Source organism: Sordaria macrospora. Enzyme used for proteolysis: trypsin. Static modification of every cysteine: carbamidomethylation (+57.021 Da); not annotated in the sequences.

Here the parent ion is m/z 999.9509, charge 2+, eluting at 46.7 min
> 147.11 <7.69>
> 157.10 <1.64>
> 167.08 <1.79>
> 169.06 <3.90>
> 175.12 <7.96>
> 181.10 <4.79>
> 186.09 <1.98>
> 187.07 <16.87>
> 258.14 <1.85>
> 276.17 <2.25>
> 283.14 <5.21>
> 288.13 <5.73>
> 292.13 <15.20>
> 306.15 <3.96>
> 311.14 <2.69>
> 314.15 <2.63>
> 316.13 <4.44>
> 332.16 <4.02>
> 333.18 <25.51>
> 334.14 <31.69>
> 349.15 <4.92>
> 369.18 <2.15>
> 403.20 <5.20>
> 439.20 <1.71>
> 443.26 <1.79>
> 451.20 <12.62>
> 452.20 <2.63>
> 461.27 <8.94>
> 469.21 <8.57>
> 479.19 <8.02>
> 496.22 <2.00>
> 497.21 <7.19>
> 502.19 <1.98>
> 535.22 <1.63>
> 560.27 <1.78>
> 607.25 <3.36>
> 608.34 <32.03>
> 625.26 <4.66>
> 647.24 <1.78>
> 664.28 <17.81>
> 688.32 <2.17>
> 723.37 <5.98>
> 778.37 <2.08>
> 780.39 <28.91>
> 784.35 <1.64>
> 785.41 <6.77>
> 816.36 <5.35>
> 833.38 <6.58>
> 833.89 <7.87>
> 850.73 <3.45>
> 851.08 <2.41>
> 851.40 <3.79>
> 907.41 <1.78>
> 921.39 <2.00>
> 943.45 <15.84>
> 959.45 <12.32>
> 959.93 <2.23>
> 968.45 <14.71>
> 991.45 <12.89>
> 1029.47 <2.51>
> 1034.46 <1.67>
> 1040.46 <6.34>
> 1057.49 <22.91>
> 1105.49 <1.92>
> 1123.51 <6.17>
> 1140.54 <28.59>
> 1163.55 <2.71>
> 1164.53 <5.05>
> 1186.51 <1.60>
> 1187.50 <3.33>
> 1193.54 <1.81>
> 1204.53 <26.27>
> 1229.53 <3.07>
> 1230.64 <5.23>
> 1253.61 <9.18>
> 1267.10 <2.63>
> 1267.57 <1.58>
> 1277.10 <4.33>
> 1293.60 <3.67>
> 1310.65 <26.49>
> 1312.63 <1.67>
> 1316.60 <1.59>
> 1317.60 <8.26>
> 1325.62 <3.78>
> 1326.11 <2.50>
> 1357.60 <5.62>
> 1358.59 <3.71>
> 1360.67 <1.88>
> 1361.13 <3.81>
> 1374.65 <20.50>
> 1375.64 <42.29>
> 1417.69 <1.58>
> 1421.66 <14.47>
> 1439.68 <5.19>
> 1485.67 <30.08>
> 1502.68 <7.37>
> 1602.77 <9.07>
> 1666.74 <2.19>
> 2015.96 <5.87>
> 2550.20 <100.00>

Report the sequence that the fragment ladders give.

The neutral mass is 1997.887 Da for the 2+ precursor at m/z 999.9509.

From a start of water plus a proton (19.018), the y ions read from the C-terminal end:
y1 147.11: +128.09 = K
y ion 333.18: +186.07 = a gap, perhaps W, or A + D, or E + G
y ion 461.27: +128.09 = K
y ion 608.34: +147.07 = F
y ion 723.37: +115.03 = D
y ion 780.39: +57.02 = G
y ion 943.45: +163.06 = Y
y ion 1057.49: +114.04 = N
y ion 1204.53: +147.04 = M(+15.99)
y ion 1317.60: +113.07 = L/I
y ion 1502.68: +185.08 = a gap, perhaps A + N, or G + Q
Last y ion to whole peptide (MH+): 496.21 = an open gap

b ladder, read from the N-terminal end, beginning with a proton (1.007):
b ion 187.07: +186.06 = a gap, perhaps W, or A + D, or E + G
b ion 334.14: +147.07 = F
b ion 497.21: +163.07 = Y
b ion 625.26: +128.05 = Q
b ion 1666.74: +1041.48 = an open gap
MH+ minus water minus the last b ion: 314.14 = a gap, perhaps Q + W

From b 625.26, y 1317.60 and the neutral mass: 57.04 = G

Result: <gap 186.06>FYQGLM[Oxidation]NYGDFK<gap 186.07>K, incomplete where a mass is shown. I and L are not distinguished.

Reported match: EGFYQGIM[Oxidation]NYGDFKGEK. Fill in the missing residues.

186.06 = EG (calculated 186.064)
186.07 = GE (calculated 186.064)
Calculated mass 1997.883 Da; observed 1997.887 Da.

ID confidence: 99%
Interpreted peaks:
608.34: y(5)
334.14: b(3)
1485.67: y(13)-NH3
780.39: y(7)
1140.54: y(10)-CH4SO
1310.65: y(12)-CH4SO
1204.53: y(10)
333.18: y(3)
1057.49: y(9)
1374.65: y(12)
664.28: b(6)-H2O
187.07: b(2)
943.45: y(8)
292.13: internal-YQ
991.45: prec-NH3²⁺
1253.61: y(11)-CH4SO
461.27: y(4)
469.21: a(4)
1317.60: y(11)
479.19: b(4)-H2O
147.11: y(1)
1502.68: y(13)
497.21: b(4)
833.38: y(14)²⁺
1040.46: y(9)-NH3
723.37: y(6)
1357.60: y(12)-NH3
283.14: internal-FY-CO
349.15: internal-YQG
625.26: b(5)
316.13: b(3)-H2O
306.15: a(3)
169.06: b(2)-H2O
607.25: b(5)-H2O
1187.50: y(10)-NH3
311.14: internal-FY
1666.74: b(14)
496.22: internal-GFYQ
186.09: internal-QG
258.14: y(2)-H2O
443.26: y(4)-H2O
439.20: internal-FYQ
1186.51: y(10)-H2O